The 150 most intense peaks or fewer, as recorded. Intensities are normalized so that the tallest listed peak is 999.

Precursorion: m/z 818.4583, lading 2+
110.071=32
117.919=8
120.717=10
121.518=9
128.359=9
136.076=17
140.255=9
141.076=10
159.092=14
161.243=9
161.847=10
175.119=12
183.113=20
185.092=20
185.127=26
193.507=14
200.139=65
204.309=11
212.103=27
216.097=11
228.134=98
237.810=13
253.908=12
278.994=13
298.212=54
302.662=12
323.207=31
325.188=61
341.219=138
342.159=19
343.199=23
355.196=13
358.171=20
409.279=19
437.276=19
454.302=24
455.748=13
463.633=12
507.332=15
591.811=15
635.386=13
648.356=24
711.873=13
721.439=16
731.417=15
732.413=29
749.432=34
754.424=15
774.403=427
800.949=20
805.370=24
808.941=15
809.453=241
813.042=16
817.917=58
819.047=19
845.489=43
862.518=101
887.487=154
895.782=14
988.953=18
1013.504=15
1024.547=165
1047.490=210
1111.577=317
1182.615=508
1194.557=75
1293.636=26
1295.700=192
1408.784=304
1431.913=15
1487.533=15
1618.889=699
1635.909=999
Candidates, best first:
#1 QVLIASHLPSYELR[Label:13C(6)15N(4)] (99%)
Modifications: a heavy SILAC label on R14; Chemical formula: C68[13C]6H120N16[15N]4O21; Theoretical neutral mass: 1634.9020 Da; Mass error: +0.1 ppm; Explained intensity: 71%; Bonds covered: 10 of 13
Fragment assignments: 185.127 [y1] | 298.212 [y2] | 774.403 [y6] | 887.487 [y7] | 1024.547 [y8] | 1111.577 [y9] | 1182.615 [y10] | 591.811 [y10++] | 1295.700 [y11] | 648.356 [y11++] | 1408.784 [y12] | 754.424 [y13++] | 228.134 [b2] | 341.219 [b3] | 454.302 [b4] | 749.432 [b7] | 862.518 [b8] | 323.207 [b3-H2O] | 437.276 [b4-NH3] | 507.332 [b5-H2O] | 731.417 [b7-H2O] | 845.489 [b8-NH3] | 200.139 [a2] | 721.439 [a7] | 809.453 [p-H2O++] | 1635.909 [p] | 185.092 [internal-PS] | 110.071 [imm. H] | 136.076 [imm. Y]

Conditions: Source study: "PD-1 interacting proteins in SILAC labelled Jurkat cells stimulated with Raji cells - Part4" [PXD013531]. The sample originates from Homo sapiens. Digest: trypsin. Note that the instrument was Orbitrap Fusion Lumos. The software merged each recognised isotope cluster into one peak at charge 1.